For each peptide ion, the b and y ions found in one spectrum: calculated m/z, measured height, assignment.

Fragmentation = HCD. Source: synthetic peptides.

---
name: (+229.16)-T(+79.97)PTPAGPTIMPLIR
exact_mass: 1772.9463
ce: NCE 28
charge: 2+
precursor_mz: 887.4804
peak_list:
  411.184: 100  # b(1)
  1363.777: 79  # y(13)
  1165.676: 25  # y(11)
  175.119: 10  # y(1)
  498.340: 7  # y(4)
  997.586: 6  # y(9)
  583.342: 5  # y(11)^2
  940.565: 5  # y(8)
  609.285: 4  # b(3)
  1276.621: 4  # b(10)
  629.380: 3  # y(5)
  1266.724: 3  # y(12)
  777.375: 2  # b(5)

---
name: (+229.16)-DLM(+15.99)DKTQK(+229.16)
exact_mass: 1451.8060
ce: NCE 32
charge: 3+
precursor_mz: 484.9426
peak_list:
  605.382: 100  # y(3)
  376.276: 96  # y(1)
  504.334: 95  # y(2)
  720.344: 36  # b(4)
  458.281: 33  # b(2)
  475.247: 29  # b(6)^2
  303.195: 15  # y(3)^2
  367.242: 13  # y(4)^2
  345.197: 12  # b(1)
  848.439: 12  # b(5)
  252.671: 6  # y(2)^2
  554.815: 5  # y(7)^2

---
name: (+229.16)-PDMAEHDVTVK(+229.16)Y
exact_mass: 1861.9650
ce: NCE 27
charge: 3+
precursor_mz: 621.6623
peak_list:
  513.232: 100  # b(7)^2
  739.455: 47  # y(4)
  562.766: 33  # b(8)^2
  773.370: 33  # b(5)
  539.339: 25  # y(2)
  638.407: 21  # y(3)
  838.524: 20  # y(5)
  953.551: 18  # y(6)
  455.718: 17  # b(6)^2
  613.290: 16  # b(9)^2
  545.808: 9  # y(7)^2
  644.328: 7  # b(4)
  442.250: 6  # b(2)
  573.290: 3  # b(3)
  662.824: 3  # b(10)^2
  711.368: 3  # y(10)^2
  1025.456: 2  # b(7)
  610.330: 1  # y(8)^2
  910.429: 1  # b(6)
  1090.609: 1  # y(7)

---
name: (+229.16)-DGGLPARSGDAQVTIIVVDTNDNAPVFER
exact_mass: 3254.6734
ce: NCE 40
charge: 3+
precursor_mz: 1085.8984
peak_list:
  777.907: 100  # b(14)^2
  578.301: 89  # b(10)^2
  677.849: 81  # b(12)^2
  832.431: 74  # y(7)
  1162.549: 52  # y(10)
  572.324: 48  # b(4)
  727.383: 45  # b(13)^2
  834.449: 43  # b(15)^2
  175.119: 40  # y(1)
  345.197: 30  # b(1)
  647.351: 30  # y(5)
  1277.576: 29  # y(11)
  890.991: 28  # b(16)^2
  1376.644: 20  # y(12)
  718.388: 19  # y(6)
  1155.596: 19  # b(10)
  1475.713: 17  # y(13)
  940.526: 12  # b(17)^2
  1588.797: 12  # y(14)
  459.240: 11  # b(3)
  740.414: 9  # b(6)
  1061.501: 9  # y(9)
  1354.691: 9  # b(12)
  947.458: 8  # y(8)
  451.230: 7  # y(3)
  613.820: 7  # b(11)^2
  226.119: 6  # y(3)^2
  304.162: 5  # y(2)
  402.219: 5  # b(2)
  1047.573: 5  # b(19)^2
  1269.653: 4  # b(23)^2
  1802.928: 4  # y(16)
  448.761: 3  # b(7)^2